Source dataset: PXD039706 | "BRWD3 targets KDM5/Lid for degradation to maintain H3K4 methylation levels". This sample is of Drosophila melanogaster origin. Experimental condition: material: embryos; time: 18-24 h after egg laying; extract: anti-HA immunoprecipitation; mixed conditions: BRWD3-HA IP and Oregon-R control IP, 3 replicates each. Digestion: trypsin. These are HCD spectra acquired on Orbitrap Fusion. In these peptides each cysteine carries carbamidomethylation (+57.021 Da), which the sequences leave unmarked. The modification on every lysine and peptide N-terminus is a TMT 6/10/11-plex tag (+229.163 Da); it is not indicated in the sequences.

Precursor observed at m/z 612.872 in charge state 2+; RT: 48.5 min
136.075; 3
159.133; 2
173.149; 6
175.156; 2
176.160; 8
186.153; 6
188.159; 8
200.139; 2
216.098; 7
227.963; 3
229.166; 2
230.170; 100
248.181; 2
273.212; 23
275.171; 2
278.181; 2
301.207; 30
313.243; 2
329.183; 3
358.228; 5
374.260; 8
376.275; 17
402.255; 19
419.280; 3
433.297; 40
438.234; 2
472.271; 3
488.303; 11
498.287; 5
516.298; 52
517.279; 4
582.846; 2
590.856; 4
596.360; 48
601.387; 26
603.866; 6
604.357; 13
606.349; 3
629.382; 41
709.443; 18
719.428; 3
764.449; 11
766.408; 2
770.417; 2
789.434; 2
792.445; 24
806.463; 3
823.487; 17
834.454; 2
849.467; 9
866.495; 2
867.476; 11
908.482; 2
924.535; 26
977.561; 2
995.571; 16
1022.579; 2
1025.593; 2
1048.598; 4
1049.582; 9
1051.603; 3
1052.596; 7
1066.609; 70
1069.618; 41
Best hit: ATNLYGK
Est. probability: 0.99
Runners-up: nothing close
Formula: C50[13C]8H95N11[15N]2O15; Cleavages seen: 6 of 6; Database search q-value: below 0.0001; Observed mass: 1223.729 Da
Identified fragments:
136.075; 3 Imm-Y
159.133; 2 none
173.149; 6 none
175.156; 2 none
176.160; 8 none
186.153; 6 none
188.159; 8 none
200.139; 2 none
216.098; 7 internal TN
227.963; 3 none
229.166; 2 none
230.170; 100 tag ion
248.181; 2 none
273.212; 23 a1
275.171; 2 none
278.181; 2 none
301.207; 30 b1
313.243; 2 none
329.183; 3 internal TNL
358.228; 5 none
374.260; 8 a2
376.275; 17 y1
402.255; 19 b2
419.280; 3 none
433.297; 40 y2
438.234; 2 none
472.271; 3 none
488.303; 11 a3
498.287; 5 b3-H2O
516.298; 52 b3
517.279; 4 none
582.846; 2 none
590.856; 4 none
596.360; 48 y3
601.387; 26 a4
603.866; 6 precursor-H2O²⁺
604.357; 13 precursor-NH3²⁺
606.349; 3 none
629.382; 41 b4
709.443; 18 y4
719.428; 3 none
764.449; 11 a5
766.408; 2 none
770.417; 2 none
789.434; 2 none
792.445; 24 b5
806.463; 3 y5-NH3
823.487; 17 y5
834.454; 2 none
849.467; 9 b6
866.495; 2 none
867.476; 11 none
908.482; 2 none
924.535; 26 y6
977.561; 2 none
995.571; 16 none
1022.579; 2 none
1025.593; 2 none
1048.598; 4 none
1049.582; 9 none
1051.603; 3 none
1052.596; 7 none
1066.609; 70 none
1069.618; 41 none